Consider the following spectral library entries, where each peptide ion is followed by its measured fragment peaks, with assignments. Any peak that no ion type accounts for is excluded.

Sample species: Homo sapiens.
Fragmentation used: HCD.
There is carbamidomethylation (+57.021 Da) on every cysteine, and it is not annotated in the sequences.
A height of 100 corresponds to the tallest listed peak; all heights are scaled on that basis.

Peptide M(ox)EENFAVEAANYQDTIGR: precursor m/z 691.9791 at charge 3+
* 120.0808	70 imm(F)
* 136.0756	100 imm(Y)
* 158.0924	6 y_1-NH3
* 175.1188	63 y_1
* 213.0868	13 b_2-CH4SO
* 215.1152	8 y_2-NH3
* 232.1404	15 y_2
* 277.0846	14 b_2
* 300.1553	5 internal AVE
* 345.2222	7 y_3
* 406.1271	13 b_3
* 446.2733	43 y_4
* 520.1693	16 b_4
* 561.2990	30 y_5
* 667.2385	28 b_5
* 672.3352	18 y_6-NH3
* 674.2735	6 b_6-CH4SO
* 689.3590	22 y_6
* 721.2512	6 b_6-NH3
* 738.2768	23 b_6
* 852.4164	26 y_7
* 949.4370	11 y_8-NH3
* 1037.4910	16 y_9
* 1108.5387	5 y_10
Confidence: 99%